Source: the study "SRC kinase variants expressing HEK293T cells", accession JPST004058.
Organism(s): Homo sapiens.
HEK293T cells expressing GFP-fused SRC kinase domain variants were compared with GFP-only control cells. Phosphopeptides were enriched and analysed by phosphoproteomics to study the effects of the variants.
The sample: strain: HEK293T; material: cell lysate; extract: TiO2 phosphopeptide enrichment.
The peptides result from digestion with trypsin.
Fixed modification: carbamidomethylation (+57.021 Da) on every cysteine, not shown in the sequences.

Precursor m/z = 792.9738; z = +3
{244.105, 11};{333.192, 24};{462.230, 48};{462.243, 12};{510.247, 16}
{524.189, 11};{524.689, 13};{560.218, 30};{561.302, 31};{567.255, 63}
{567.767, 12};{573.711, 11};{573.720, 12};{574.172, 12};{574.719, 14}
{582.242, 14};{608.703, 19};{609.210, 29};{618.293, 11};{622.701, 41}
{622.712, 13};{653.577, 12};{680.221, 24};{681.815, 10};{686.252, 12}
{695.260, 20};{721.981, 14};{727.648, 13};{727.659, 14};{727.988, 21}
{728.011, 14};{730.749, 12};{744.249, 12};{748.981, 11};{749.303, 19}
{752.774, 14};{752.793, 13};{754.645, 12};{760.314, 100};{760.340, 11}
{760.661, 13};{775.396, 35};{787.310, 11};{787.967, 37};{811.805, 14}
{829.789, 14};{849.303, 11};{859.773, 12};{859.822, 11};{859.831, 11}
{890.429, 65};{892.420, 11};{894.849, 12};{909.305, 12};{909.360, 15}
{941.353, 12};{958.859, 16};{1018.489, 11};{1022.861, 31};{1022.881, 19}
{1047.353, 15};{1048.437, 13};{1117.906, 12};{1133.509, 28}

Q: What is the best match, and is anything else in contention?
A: LMHNAS[Phospho]DS[Phospho]EVDQDDVVEWK
Reliability: 0.99

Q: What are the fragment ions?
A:
mz,ion
760.31,p-H3PO4+++
890.43,y7
567.26,y9++
462.23,y3
622.70,b10++
775.40,y6
1022.86,b17++
561.30,y4
1133.51,y9
333.19,y2
680.22,b11++
695.26,b12-H3PO4++
909.36,b16-H3PO4++
1047.35,b9-H3PO4
752.77,b13-H3PO4++
524.69,b9-H3PO4++ iso1
941.35,y15++
573.72,b10-H3PO4++
744.25,b12++
859.82,b15-H3PO4++
849.30,b7
1018.49,y8
524.19,b9-H3PO4++
787.31,p-NH3+++